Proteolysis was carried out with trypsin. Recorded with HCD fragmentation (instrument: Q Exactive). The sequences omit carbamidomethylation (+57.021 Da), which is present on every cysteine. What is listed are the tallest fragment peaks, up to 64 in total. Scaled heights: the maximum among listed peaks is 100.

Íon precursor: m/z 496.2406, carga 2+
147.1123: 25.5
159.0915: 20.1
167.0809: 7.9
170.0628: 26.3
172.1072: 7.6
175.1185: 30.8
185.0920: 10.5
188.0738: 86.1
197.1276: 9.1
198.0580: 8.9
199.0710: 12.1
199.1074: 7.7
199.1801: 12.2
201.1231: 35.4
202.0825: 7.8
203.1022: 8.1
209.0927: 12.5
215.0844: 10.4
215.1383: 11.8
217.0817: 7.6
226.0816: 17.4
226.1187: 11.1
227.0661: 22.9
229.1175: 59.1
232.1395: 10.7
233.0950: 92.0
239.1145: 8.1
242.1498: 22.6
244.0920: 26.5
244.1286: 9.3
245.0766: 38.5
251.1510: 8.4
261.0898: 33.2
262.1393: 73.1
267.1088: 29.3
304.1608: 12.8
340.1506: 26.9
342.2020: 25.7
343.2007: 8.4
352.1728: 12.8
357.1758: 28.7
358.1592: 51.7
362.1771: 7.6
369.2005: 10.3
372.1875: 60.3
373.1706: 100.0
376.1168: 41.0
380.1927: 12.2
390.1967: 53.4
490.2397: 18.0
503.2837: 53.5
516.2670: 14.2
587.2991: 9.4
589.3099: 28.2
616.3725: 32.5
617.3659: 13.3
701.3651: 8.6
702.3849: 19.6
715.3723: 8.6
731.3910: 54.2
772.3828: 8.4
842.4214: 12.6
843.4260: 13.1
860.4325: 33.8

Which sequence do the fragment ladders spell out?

A neutral mass of 990.467 Da follows from the precursor at m/z 496.2406 with charge 2+.

Series: y; read from: C-terminus; start: water plus a proton (19.018):
y1 147.1123: +128.0945 = K
y2 262.1393: +115.0270 = D
y3 390.1967: +128.0574 = Q
y4 503.2837: +113.0870 = L/I
y6 731.3910: +228.1073 = a mass that would fit D + L/I, or E + V, or M + P
y7 860.4325: +129.0415 = E
Between the last y ion and the whole peptide (MH+): 131.04 = M

b ladder as read from the N-terminus, with a proton (1.007) as the base:
b2 261.0898: +260.0825 = a mass that would fit E + M
b3 376.1168: +115.0270 = D

Joining the ladders at b 376.1168 and y 503.2837: 113.08 = L/I

The spectrum is assigned to MEDLLQDK, calculated mass 990.469 Da. The masses do not tell L from I, so that choice is not read from the ladders.

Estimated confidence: 0.99
Peak identities: 147.1123 [y1], 201.1231 [DL-28 internal], 217.0817 [ED-28 internal], 227.0661 [ED-18 internal], 229.1175 [DL internal], 233.0950 [a2], 242.1498 [LQ internal], 244.0920 [QD internal], 244.1286 [y2-18], 245.0766 [ED internal], 261.0898 [b2], 262.1393 [y2], 340.1506 [EDL-18 internal], 342.2020 [DLL internal], 357.1758 [LQD internal], 358.1592 [EDL internal], 372.1875 [y3-18], 373.1706 [y3-17], 376.1168 [b3], 390.1967 [y3], 503.2837 [y4], 731.3910 [y6], 842.4214 [y7-18], 843.4260 [y7-18 isotope], 860.4325 [y7]